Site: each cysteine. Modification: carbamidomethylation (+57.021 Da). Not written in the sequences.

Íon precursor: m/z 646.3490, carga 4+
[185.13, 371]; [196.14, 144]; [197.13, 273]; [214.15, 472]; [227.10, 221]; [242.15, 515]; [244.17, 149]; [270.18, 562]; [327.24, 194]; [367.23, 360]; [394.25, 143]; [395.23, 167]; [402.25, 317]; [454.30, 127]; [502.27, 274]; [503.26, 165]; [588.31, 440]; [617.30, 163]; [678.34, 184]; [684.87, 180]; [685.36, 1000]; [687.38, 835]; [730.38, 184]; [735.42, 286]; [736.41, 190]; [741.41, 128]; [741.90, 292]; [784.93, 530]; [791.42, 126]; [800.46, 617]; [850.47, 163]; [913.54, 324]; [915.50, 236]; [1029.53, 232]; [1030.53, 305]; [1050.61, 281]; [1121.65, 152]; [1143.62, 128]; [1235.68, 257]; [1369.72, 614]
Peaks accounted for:
- y3 +QVR, 402.25
- y5 +AD, 588.31
- y6 +V, 687.38
- y7 +L, 800.46
- y8 +L, 913.54
- y9 +H, 1050.61
- y10 +A, 1121.65
- y11 +N, 1235.68
- y13++ +VH, 736.41
- y14++ +P, 784.93
- y16++ +FN, 915.50
- y19++ +GGN, 1029.53
- b2 +QI, 242.15
- b4-H2O, 394.25
- b4-NH3, 395.23
- b8-H2O, 735.42
- a2, 214.15
- PV internal, 197.13
Ranked matches:
#1 QIGILGGNFNPVHNAHLLVADQVR 0.90
PTMs: none; Share of listed intensity explained: 51%; Cleavages seen: 13 of 23; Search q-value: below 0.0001; Precursor neutral mass: 2581.367 Da; Residues whose order the peaks leave open: Q1-I2, G3-L5, G6-N8, F9-N10, V12-H13, A20-D21, Q22-R24
Apparently also in the isolation window: AIGLVIPELNGKLDGAAQR/3 at m/z 645.70, with b2 185.13, b5 454.30, y5 502.27, y6 617.30, y7 730.38

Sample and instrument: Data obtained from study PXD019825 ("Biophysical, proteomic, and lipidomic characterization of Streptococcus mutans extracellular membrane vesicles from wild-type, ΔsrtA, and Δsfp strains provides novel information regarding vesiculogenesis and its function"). Sample origin: Streptococcus mutans serotype C. Recorded for this sample: material: cytoplasmic membrane; medium: Terleckyj defined medium; genotype: srtA deletion. The enzyme used for digestion was trypsin. Instrument of acquisition: Q Exactive HF.